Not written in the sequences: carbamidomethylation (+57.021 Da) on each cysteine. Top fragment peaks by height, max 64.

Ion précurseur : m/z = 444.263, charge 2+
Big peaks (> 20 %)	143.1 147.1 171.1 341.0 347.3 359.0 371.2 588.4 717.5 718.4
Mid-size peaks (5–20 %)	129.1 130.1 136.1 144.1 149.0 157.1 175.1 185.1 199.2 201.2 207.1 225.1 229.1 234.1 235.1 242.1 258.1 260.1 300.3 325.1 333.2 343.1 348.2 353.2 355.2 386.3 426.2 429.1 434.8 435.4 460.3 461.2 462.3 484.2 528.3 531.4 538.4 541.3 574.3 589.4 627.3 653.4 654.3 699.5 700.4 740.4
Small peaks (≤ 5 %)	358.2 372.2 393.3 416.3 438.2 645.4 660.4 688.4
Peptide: AVEGAIISK
Confidence: confident
Alternative assignments: -
Bonds covered: 7 of 8 | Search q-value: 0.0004 | Observed mass: 886.511 Da | Order not shown by the fragments: A1-V2
Peaks accounted for:
y1	147.1
y2	234.1
y3	347.3
y4	460.3
y5	531.4
y6	588.4
y7	717.5
y7 2+	359.0
b2	171.1
b3	300.3
b6	541.3
y1-H2O	129.1
y7-H2O	699.5
a2	143.1
precursor-H2O 2+	435.4
y6 iso1	589.4
y7 iso1	718.4

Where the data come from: For digestion, trypsin was used. Spectra from Orbitrap Fusion, fragmentation method HCD. Fragment m/z values are accurate only to about 0.5.